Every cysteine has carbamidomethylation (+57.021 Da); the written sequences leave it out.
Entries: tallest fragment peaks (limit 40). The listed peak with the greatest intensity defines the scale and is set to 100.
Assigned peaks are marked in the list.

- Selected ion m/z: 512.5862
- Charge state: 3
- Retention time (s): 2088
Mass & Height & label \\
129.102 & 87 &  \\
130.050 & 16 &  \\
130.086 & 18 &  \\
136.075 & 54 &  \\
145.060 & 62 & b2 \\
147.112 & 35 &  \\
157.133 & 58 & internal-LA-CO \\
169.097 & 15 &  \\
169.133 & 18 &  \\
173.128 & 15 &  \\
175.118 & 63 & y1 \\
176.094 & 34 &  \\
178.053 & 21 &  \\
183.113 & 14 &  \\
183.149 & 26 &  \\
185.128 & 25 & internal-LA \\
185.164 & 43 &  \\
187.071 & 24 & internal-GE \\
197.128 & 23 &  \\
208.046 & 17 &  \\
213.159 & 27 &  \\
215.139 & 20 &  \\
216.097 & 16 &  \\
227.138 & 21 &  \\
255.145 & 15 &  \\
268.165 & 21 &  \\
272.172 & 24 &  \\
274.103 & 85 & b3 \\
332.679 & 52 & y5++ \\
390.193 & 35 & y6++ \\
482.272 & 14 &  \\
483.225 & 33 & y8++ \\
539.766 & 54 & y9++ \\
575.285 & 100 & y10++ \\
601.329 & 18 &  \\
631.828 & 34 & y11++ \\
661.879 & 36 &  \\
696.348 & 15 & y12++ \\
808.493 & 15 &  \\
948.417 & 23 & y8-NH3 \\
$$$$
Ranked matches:
1. SGELAIADDFGRER (very strong)
Chemical formula: C64H102N20O24; Monoisotopic mass: 1534.7376 Da; Precursor error: -0.5 ppm; Matched intensity: 50%; Bond coverage: 8 of 13

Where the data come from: The proteins were cleaved with trypsin. MS/MS on Orbitrap Fusion Lumos, fragmentation by HCD.